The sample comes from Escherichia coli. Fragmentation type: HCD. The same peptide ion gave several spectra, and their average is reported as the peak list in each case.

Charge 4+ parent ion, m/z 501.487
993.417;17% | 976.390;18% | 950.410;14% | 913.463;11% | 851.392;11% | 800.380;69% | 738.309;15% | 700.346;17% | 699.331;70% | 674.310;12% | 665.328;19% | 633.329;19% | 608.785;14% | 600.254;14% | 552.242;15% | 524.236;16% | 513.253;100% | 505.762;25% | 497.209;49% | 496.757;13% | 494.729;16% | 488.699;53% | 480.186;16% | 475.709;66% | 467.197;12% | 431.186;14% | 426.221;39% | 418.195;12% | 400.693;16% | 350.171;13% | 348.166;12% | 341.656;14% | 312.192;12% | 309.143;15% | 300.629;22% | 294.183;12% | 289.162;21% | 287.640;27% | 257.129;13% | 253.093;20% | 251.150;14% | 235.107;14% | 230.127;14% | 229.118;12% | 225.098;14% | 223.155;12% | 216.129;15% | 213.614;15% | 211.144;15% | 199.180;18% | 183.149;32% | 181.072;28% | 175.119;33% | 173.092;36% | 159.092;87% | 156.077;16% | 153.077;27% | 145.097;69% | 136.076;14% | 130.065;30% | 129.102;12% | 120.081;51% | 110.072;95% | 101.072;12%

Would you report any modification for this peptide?
Yes. Mods: carbamylation on the N-terminus.

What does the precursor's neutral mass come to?
From (m/z − 1.00728) × 4 we get 2001.919 Da.

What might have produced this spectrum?
[+43.0058]-HIAHDFNDPLTWSHNR
Assignment confidence: 0.99
Close rivals: n/a

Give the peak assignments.
110.072 imm H
120.081 imm F
153.077 a_1
159.092 imm W
175.119 y_1
181.072 b_1
183.149 int(PL-CO)
211.144 int(PL)
213.614 y_3²⁺
225.098 int(SH)
253.093 int(HD)
257.129 y_4²⁺
289.162 y_2
294.183 int(PLT-H2O)
309.143 b_5²⁺
312.192 int(PLT)
341.656 y_5-NH3²⁺
350.171 y_5²⁺
400.693 y_6²⁺
426.221 y_3
431.186 b_7-NH3²⁺
488.699 b_8-NH3²⁺
496.757 y_8-H2O²⁺
497.209 b_8²⁺
505.762 y_8²⁺
513.253 y_4
699.331 y_5
700.346 y_5 iso1
800.380 y_6
913.463 y_7
976.390 b_8-NH3
993.417 b_8

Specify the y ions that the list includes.
y1, y2, y3, y4, y5, y6, y7 and y8.

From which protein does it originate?
Chaperone protein HtpG (htpG, P0A6Z3), residues 252 to 267.

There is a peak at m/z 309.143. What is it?
m/z 309.143: b_5²⁺, the first 5 residues (HIAHD), charge 2+.

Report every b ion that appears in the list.
b1, b5 and b8.